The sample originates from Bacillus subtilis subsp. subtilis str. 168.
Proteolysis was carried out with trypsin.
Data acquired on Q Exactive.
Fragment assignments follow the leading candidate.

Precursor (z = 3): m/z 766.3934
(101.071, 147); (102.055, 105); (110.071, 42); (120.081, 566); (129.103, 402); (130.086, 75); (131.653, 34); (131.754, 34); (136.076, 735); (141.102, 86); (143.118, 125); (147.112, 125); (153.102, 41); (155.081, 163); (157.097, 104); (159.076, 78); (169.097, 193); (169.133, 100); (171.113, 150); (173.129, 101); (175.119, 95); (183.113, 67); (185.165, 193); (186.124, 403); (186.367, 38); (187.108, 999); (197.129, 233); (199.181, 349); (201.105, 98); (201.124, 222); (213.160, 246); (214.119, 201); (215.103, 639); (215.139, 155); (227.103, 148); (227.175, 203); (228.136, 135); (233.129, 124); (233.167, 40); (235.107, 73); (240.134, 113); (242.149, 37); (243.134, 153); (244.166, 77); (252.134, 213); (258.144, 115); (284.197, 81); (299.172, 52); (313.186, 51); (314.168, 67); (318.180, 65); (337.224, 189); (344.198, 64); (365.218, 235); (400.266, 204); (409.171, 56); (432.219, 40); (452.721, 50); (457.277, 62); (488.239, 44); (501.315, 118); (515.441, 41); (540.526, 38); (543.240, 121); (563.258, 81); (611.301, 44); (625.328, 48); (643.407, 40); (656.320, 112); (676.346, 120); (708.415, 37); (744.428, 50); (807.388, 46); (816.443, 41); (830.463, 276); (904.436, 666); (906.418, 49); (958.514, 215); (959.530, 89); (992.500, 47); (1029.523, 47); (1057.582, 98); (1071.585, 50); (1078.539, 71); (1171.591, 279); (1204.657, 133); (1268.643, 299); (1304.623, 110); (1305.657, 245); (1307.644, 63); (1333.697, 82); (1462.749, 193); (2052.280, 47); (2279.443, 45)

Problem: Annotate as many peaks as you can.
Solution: 175.12 y1, 432.22 y4, 563.26 y5, 676.35 y6, 807.39 y7, 904.44 y8, 452.72 y8++, 1171.59 y11, 1268.64 y12, 228.14 b2, 299.17 b3, 543.24 b5, 656.32 b6, 1029.52 b9, 252.13 internal PPG, 365.22 internal PPGI, 625.33 internal PYPPGI, 102.06 immonium E, 136.08 immonium Y

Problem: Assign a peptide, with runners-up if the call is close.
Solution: LNAEDIIPYPPGIPMIMAGER (0.99)

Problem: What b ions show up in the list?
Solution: b2, b3, b5, b6 and b9.